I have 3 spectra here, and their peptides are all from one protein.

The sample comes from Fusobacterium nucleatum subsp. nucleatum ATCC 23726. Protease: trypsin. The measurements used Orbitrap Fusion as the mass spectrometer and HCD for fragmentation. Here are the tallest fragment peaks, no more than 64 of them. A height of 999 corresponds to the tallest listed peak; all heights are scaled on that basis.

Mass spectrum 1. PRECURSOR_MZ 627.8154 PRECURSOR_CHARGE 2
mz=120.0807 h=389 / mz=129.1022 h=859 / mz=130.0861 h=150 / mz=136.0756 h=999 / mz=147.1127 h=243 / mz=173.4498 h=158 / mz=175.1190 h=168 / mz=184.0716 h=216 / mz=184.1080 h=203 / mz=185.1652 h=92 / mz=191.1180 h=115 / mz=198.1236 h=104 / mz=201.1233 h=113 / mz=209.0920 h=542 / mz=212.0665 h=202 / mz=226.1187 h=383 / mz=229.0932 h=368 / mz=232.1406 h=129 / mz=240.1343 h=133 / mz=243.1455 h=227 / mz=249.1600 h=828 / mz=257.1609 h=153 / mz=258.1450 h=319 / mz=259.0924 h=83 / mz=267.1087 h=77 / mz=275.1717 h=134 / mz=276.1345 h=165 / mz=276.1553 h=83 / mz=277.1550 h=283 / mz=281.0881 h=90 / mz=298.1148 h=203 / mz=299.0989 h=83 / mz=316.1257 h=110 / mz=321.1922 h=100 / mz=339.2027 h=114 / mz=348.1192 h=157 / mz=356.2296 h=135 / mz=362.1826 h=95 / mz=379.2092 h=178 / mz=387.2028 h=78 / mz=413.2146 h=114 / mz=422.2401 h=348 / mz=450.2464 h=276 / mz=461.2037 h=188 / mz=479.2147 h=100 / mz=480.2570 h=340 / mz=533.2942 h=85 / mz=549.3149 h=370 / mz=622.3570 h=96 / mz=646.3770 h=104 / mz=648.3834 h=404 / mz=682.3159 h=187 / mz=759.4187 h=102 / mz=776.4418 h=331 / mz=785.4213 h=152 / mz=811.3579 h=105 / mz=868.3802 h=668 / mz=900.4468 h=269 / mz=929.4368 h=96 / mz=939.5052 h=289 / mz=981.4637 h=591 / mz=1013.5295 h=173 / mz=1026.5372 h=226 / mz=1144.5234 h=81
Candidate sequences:
1. NNSYQVVAFGR, very high, 99%
Explained peaks: Imm-F 120.0807 | Imm-Y 136.0756 | y1 175.1190 | b2-NH3 212.0665 | b2 229.0932 | y2 232.1406 | int. AFG 276.1345 | b3-H2O 298.1148 | b3-NH3 299.0989 | b3 316.1257 | y3-NH3 362.1826 | y3 379.2092 | y4 450.2464 | y5 549.3149 | y6 648.3834 | y7-NH3 759.4187 | y7 776.4418 | y8 939.5052 | y9 1026.5372
Likely also present: NKIDYSIFQK, charge 2, m/z 628.34; its peaks: y1 147.1127 | b2 243.1455 | y2 275.1717 | b3 356.2296 | y3 422.2401 | y5 622.3570 | y6 785.4213 | y7 900.4468 | y8 1013.5295

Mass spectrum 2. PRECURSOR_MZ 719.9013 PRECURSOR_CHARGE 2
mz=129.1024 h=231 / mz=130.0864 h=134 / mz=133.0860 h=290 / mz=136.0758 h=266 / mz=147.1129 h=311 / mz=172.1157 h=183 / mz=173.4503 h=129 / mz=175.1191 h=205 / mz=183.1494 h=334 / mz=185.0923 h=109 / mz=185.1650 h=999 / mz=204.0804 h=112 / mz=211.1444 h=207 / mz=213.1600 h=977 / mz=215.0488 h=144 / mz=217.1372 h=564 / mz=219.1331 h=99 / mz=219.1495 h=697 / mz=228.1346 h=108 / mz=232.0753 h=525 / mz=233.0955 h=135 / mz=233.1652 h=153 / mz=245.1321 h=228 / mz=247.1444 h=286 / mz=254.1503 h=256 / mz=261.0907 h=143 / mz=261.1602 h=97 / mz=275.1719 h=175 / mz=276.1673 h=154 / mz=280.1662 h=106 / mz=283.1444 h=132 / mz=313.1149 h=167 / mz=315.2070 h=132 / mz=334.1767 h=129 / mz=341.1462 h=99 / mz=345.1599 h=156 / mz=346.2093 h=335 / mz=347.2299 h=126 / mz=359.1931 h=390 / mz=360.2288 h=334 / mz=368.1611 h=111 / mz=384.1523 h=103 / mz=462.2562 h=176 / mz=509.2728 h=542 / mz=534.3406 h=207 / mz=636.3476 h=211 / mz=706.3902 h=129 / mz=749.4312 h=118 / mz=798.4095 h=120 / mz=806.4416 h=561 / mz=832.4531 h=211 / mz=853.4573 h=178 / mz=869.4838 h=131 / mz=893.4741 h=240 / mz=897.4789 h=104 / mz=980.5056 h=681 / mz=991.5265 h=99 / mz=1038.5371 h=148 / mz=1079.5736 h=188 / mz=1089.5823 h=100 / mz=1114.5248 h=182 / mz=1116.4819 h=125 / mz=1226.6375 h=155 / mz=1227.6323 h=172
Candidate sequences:
1. LVFVSSPSIYAGAK, very high, 99%
Explained peaks: y1-H2O 129.1024 | y1-NH3 130.0864 | Imm-Y 136.0758 | y1 147.1129 | a2 185.1650 | b2 213.1600 | y3 275.1719 | int. FVS 334.1767 | y4 346.2093 | b3 360.2288 | y5 509.2728 | y8 806.4416 | y9 893.4741 | y10 980.5056 | y11 1079.5736 | y12 1226.6375 | y12 M+1 1227.6323

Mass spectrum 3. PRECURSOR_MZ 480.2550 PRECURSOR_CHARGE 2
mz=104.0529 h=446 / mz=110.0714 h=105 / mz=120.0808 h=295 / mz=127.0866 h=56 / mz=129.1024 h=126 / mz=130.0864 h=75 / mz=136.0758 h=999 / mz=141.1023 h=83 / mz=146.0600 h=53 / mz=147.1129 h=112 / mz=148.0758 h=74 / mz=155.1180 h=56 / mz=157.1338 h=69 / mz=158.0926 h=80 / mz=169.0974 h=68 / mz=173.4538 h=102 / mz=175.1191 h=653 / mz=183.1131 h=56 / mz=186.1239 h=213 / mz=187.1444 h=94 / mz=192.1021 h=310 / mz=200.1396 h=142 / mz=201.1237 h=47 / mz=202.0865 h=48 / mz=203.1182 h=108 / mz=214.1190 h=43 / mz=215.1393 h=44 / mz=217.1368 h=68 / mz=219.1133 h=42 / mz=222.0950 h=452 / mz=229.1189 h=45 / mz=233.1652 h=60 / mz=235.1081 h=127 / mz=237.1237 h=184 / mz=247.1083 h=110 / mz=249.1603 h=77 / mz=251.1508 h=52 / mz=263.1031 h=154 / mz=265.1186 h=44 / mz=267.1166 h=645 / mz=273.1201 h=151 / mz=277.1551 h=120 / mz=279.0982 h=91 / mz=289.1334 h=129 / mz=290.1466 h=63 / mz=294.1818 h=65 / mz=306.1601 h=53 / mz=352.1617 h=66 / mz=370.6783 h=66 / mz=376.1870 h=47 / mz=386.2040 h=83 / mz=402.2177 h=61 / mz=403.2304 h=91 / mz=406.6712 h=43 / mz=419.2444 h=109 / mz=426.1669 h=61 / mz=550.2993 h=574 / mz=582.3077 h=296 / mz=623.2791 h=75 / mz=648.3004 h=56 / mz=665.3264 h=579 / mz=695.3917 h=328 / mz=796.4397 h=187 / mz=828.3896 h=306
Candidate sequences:
1. YTLYLMR, very high, 99%
Explained peaks: Imm-M 104.0529 | Imm-Y 136.0758 | y1-NH3 158.0926 | y1 175.1191 | a2 237.1237 | b2-H2O 247.1083 | b2 265.1186 | y2-NH3 289.1334 | y2 306.1601 | y3-NH3 402.2177 | y3 419.2444 | y4 582.3077 | y5 695.3917 | y6 796.4397

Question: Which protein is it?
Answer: NAD dependent epimerase/dehydratase family protein (HMPREF0397_1015, D5RCT0).

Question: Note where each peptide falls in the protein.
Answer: NNSYQVVAFGR (23-33), LVFVSSPSIYAGAK (107-120), YTLYLMR (282-288).

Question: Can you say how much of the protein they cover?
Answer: 10% of the protein: 32 of 328 residues.